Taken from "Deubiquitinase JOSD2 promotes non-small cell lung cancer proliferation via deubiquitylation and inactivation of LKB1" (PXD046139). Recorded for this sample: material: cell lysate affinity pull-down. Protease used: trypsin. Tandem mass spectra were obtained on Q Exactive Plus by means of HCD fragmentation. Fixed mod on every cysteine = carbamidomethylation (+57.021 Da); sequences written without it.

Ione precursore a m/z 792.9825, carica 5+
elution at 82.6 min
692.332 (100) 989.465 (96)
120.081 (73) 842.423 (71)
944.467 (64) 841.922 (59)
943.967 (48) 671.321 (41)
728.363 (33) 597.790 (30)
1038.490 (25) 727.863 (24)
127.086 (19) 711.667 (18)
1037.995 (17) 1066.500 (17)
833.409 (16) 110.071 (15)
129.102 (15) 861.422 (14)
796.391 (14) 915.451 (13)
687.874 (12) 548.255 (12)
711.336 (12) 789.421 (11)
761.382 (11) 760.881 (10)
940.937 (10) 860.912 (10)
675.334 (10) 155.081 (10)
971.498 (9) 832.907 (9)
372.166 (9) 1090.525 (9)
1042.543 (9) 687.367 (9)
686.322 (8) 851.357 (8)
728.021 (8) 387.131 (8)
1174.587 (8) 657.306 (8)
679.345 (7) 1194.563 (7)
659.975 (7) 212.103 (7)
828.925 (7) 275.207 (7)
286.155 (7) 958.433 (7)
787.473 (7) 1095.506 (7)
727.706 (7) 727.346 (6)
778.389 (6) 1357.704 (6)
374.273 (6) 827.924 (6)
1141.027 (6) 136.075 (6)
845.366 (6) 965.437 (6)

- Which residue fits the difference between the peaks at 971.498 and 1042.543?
  That is a gap of 71.045, so it matches alanine (A) (residue mass 71.037).

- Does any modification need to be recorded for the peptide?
  No reportable modification.

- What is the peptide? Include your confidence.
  {"YAHLNMDLHVFIEVFGPPCEAYALMAHAMEEVKK": "99%"}

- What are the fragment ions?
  {"imm. H": 110.071, "imm. F": 120.081, "internal GP-28": 127.086, "y1-18": 129.102, "imm. Y": 136.075, "internal GP": 155.081, "y2": 275.207, "b3": 372.166, "y3": 374.273, "internal PCE": 387.131, "b9^2+": 548.255, "b10^2+": 597.790, "y17^3+": 659.975, "b11^2+": 671.321, "y12^2+": 679.345, "y18^3+": 692.332, "y19^3+": 711.336, "y19^3+ iso1": 711.667, "b12^2+": 727.863, "b12^2+ iso1": 728.363, "y13^2+": 760.881, "y13^2+ iso1": 761.382, "y14^2+": 796.391, "b14-18^2+": 832.907, "b14-17^2+": 833.409, "b14^2+": 841.922, "b14^2+ iso1": 842.423, "b7": 845.366, "y15^2+": 860.912, "b15^2+": 915.451, "y16^2+": 940.937, "b16^2+": 943.967, "b16^2+ iso1": 944.467, "b8": 958.433, "y8": 971.498, "y17^2+": 989.465, "y18^2+": 1037.995, "y18^2+ iso1": 1038.490, "y9": 1042.543, "y19^2+": 1066.500, "b9": 1095.506, "b10": 1194.563, "y12": 1357.704}

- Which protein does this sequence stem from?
  KH domain-containing, RNA-binding, signal transduction-associated protein 1 (KHDRBS1, Q07666), residues 220 to 253.

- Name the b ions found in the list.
  b3, b7, b8, b9, b10, b11, b12, b14, b15 and b16.

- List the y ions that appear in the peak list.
  y2, y3, y8, y9, y12, y13, y14, y15, y16, y17, y18 and y19.

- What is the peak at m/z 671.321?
  Peak at m/z 671.321, assigned b11^2+: the first 11 residues (YAHLNMDLHVF), charge 2+.